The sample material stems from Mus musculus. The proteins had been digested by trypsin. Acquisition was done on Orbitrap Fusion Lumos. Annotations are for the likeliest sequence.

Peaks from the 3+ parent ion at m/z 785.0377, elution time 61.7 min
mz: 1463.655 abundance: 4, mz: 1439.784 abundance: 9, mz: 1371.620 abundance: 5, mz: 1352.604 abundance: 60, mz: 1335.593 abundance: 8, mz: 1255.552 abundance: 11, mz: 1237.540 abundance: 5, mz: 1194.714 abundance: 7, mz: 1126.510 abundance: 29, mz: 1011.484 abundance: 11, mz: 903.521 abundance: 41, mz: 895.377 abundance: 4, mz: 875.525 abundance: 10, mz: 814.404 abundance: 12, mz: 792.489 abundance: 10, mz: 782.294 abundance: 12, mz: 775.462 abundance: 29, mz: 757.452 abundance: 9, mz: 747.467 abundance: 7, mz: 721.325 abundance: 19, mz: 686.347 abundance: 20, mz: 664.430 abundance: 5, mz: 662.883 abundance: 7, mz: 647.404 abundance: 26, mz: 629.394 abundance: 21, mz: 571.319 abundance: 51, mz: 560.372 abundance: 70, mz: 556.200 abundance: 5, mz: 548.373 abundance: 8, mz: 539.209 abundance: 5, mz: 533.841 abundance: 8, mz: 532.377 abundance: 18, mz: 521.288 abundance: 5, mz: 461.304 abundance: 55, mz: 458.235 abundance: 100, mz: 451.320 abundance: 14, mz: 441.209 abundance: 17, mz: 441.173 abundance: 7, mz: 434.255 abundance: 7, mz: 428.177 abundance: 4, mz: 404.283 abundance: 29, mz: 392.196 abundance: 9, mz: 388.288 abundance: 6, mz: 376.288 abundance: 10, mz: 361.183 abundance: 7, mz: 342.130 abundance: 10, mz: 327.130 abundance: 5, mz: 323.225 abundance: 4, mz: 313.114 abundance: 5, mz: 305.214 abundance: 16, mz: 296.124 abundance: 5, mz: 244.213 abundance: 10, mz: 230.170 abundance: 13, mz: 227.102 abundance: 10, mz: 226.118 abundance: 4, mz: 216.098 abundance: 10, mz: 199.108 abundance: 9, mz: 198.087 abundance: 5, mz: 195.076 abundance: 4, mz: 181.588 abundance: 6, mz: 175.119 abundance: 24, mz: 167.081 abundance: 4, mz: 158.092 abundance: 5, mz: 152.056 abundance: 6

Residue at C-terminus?
Arginine, i.e. R.

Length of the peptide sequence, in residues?
Its length is 18 residues.

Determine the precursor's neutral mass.
It is 2352.091 Da, since (m/z − 1.00728) × 3 gives that value.

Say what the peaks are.
y1 +R 175.119 | y3 +GE 361.183 | y4 +P 458.235 | y5 +L 571.319 | y6 +D 686.347 | y7 +Q 814.404 | b1 +[TMTpro]-V 404.283 | b2 +G 461.304 | b3 +V 560.372 | b4 +S 647.404 | b5 +Q 775.462 | b6 +Q 903.521 | y1-17 158.092 | y4-17 441.209 | y9-98 1011.484 | y10-98 1126.510 | y11-98 1255.552 | y12-98 1352.604 | b4-18 629.394 | b5-18 757.452 | a1 376.288 | a3 532.377 | a5 747.467 | a6 875.525 | SQ-18 internal 198.087 | PE-28 internal 199.108 | SQ internal 216.098 | QP internal 226.118 | PE internal 227.102 | PED internal 342.130 | tag ion 305.214

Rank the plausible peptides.
[TMTpro]-VGVSQQPEDS[Phospho]QQDLPGER 99%

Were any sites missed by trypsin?
Missed sites: 0.